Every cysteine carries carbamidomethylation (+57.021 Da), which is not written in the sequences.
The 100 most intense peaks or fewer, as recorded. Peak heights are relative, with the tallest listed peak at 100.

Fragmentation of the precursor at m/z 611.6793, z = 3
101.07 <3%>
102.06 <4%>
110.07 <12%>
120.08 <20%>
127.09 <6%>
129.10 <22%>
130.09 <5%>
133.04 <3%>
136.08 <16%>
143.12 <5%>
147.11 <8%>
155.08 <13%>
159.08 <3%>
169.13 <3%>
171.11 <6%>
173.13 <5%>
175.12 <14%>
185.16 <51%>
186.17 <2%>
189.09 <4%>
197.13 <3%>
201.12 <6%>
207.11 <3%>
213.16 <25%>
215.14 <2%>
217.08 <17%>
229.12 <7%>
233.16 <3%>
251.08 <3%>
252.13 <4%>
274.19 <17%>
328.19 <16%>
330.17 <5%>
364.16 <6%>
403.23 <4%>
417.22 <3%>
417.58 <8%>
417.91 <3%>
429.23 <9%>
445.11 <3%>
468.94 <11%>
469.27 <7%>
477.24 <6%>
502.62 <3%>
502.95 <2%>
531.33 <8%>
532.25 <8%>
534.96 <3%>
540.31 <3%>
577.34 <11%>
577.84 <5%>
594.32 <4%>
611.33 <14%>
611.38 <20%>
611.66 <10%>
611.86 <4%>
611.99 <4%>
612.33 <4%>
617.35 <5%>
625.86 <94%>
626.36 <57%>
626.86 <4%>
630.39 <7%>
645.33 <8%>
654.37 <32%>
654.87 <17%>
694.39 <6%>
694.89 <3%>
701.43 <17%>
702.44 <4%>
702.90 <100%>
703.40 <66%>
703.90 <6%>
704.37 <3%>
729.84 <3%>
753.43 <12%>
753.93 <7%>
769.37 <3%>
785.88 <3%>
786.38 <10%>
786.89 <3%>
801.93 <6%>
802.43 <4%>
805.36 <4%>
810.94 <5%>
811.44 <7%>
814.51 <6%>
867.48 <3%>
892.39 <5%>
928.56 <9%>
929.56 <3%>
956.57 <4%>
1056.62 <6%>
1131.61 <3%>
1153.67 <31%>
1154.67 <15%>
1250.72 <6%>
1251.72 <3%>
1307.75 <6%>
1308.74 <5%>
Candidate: VLDTPGPPQNLAVKEVR (high, 99%)
Modified residues: none
Molecular formula: C81H137N23O25
Monoisotopic mass: 1832.0156 Da
Mass error: +0.3 ppm
Intensity explained: 75%
Bonds covered: 16 of 16
Protein match: Titin (TTN, Q8WZ42)
Protein positions: 25039-25055
Organism: Homo sapiens
Precursor neutral mass: 1832.016 Da
Residues whose order the peaks leave open: none
Identified fragments: {"101.07": "Imm-Q", "102.06": "Imm-E", "127.09": "int PG-CO", "143.12": "int AV-CO", "155.08": "int PG", "171.11": "int AV", "175.12": "y1", "185.16": "a2", "186.17": "a2 isotope", "189.09": "int DT-CO", "201.12": "int LD-CO", "213.16": "b2", "217.08": "int DT", "229.12": "int LD", "252.13": "int PGP", "274.19": "y2", "328.19": "b3", "330.17": "int LDT", "403.23": "y3", "429.23": "b4", "477.24": "int PGPPQ", "502.62": "y14+++", "502.95": "y14+++ isotope", "531.33": "y4", "577.34": "y10++", "577.84": "y10++ isotope", "617.35": "y11-NH3++", "625.86": "y11++", "626.36": "y11++ isotope", "626.86": "y11++ 2nd isotope", "630.39": "y5", "654.37": "y12++", "654.87": "y12++ isotope", "694.39": "y13-NH3++", "694.89": "y13-NH3++ isotope", "701.43": "y6", "702.44": "y6 isotope", "702.90": "y13++", "703.40": "y13++ isotope", "703.90": "y13++ 2nd isotope", "753.43": "y14++", "753.93": "y14++ isotope", "801.93": "y15-H2O++", "802.43": "y15-H2O++ isotope", "810.94": "y15++", "811.44": "y15++ isotope", "814.51": "y7", "867.48": "y16++", "928.56": "y8", "929.56": "y8 isotope", "1056.62": "y9", "1153.67": "y10", "1154.67": "y10 isotope", "1250.72": "y11", "1251.72": "y11 isotope", "1307.75": "y12", "1308.74": "y12 isotope"}

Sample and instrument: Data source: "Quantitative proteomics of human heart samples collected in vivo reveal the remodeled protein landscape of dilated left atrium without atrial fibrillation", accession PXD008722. The sample comes from Homo sapiens. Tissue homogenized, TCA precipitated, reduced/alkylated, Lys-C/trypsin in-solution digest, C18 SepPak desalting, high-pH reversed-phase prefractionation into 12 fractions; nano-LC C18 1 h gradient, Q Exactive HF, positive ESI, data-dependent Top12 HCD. Sample conditions: material: right atrium biopsy; clinical group: mitral valve regurgitation; fraction: 4. Protease used: trypsin. Which fragmentation method? HCD.